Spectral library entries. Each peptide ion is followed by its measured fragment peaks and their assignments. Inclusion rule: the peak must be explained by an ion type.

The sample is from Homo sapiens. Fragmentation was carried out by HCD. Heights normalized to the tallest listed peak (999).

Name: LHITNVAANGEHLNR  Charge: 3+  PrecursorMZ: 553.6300
m/z 110.072 (408) [H immonium]
m/z 175.120 (235) [y1]
m/z 223.157 (254) [a2]
m/z 251.152 (999) [b2]
m/z 272.137 (205) [y2-NH3]
m/z 364.236 (212) [b3]
m/z 515.941 (170) [y14+++]
m/z 516.273 (210) [y14+++ iso1]
m/z 539.308 (178) [y4]
m/z 648.332 (265) [y12++]
m/z 678.397 (187) [b6]
m/z 725.372 (250) [y6]
m/z 839.413 (256) [y7]
m/z 910.459 (265) [y8]
m/z 981.492 (299) [y9]
Reliability: almost certain, 99%

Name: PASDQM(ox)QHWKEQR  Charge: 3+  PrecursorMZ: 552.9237
m/z 110.072 (96) [H immonium]
m/z 141.102 (999) [a2]
m/z 159.091 (67) [W immonium]
m/z 169.098 (495) [b2]
m/z 175.119 (134) [y1]
m/z 286.153 (67) [y2-NH3]
m/z 303.177 (778) [y2]
m/z 371.157 (94) [b4]
m/z 432.221 (330) [y3]
m/z 560.315 (456) [y4]
m/z 746.395 (468) [y5]
m/z 883.458 (206) [y6]
Reliability: almost certain, 99%

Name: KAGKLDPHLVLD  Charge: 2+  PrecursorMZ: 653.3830
m/z 110.072 (68) [H immonium]
m/z 185.165 (120) [int LV-CO]
m/z 200.140 (63) [b2]
m/z 213.160 (173) [int LV]
m/z 235.119 (408) [int PH]
m/z 247.129 (175) [y2]
m/z 348.204 (147) [int PHL]
m/z 385.257 (65) [b4]
m/z 424.243 (223) [b8++]
m/z 447.273 (198) [int PHLV]
m/z 472.273 (79) [b9-NH3++]
m/z 480.332 (53) [b5-H2O]
m/z 480.786 (781) [b9++]
m/z 521.809 (74) [b10-NH3++]
m/z 530.320 (999) [b10++]
m/z 560.358 (125) [int PHLVL]
m/z 586.862 (322) [b11++]
m/z 595.359 (46) [b6-H2O]
m/z 596.345 (78) [y5]
m/z 613.368 (731) [b6]
m/z 693.394 (420) [y6]
m/z 847.480 (103) [b8]
m/z 960.564 (124) [b9]
m/z 1059.631 (50) [b10]
m/z 1106.626 (64) [y10]
m/z 1177.664 (54) [y11]
Reliability: almost certain, 99%

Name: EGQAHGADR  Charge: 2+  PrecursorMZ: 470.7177
m/z 110.072 (155) [H immonium]
m/z 129.067 (40) [int GA]
m/z 169.061 (81) [b2-H2O]
m/z 175.120 (308) [y1]
m/z 186.088 (123) [int GQ]
m/z 209.104 (38) [int AH]
m/z 273.120 (29) [y2-NH3]
m/z 278.136 (347) [y5++]
m/z 290.147 (40) [y2]
m/z 297.121 (291) [b3-H2O]
m/z 313.655 (127) [y6++]
m/z 315.131 (138) [b3]
m/z 361.185 (78) [y3]
m/z 368.158 (37) [b4-H2O]
m/z 368.679 (72) [y7-H2O++]
m/z 369.173 (116) [y7-NH3++]
m/z 377.685 (37) [y7++]
m/z 381.154 (36) [int HGAD]
m/z 386.168 (32) [b4]
m/z 401.180 (28) [y4-NH3]
m/z 406.196 (217) [y8++]
m/z 418.206 (864) [y4]
m/z 461.712 (999) [p-H2O++]
m/z 495.234 (79) [a5]
m/z 505.218 (96) [b5-H2O]
m/z 523.228 (75) [b5]
m/z 555.266 (623) [y5]
m/z 562.239 (37) [b6-H2O]
m/z 626.303 (446) [y6]
m/z 748.303 (69) [b8-H2O]
m/z 754.361 (39) [y7]
m/z 766.314 (59) [b8]
Reliability: almost certain, 99%

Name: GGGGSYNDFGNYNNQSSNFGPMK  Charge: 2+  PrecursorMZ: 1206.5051
m/z 129.103 (95) [y1-H2O]
m/z 136.076 (116) [Y immonium]
m/z 147.113 (180) [y1]
m/z 316.126 (135) [b5]
m/z 375.207 (470) [y3]
m/z 432.228 (999) [y4]
m/z 451.194 (103) [a6]
m/z 461.177 (160) [b6-H2O]
m/z 479.190 (99) [b6]
m/z 576.209 (145) [b7-NH3]
m/z 579.297 (407) [y5]
m/z 593.233 (143) [b7]
m/z 690.250 (130) [b8-H2O]
m/z 691.236 (192) [b8-NH3]
m/z 693.341 (250) [y6]
m/z 708.258 (248) [b8]
m/z 780.374 (419) [y7]
m/z 837.318 (134) [b9-H2O]
m/z 838.308 (179) [b9-NH3]
m/z 855.329 (167) [b9]
m/z 867.403 (621) [y8]
m/z 995.466 (261) [y9]
m/z 1109.507 (388) [y10]
m/z 1172.439 (161) [b12-NH3]
m/z 1197.996 (312) [p-NH3++]
m/z 1223.548 (584) [y11]
m/z 1386.610 (452) [y12]
m/z 1500.651 (191) [y13]
m/z 1501.657 (218) [y13 iso1]
m/z 1540.663 (148) [y14-NH3]
m/z 1557.676 (777) [y14]
m/z 1704.750 (296) [y15]
m/z 1819.775 (218) [y16]
m/z 1933.823 (160) [y17]
Reliability: almost certain, 99%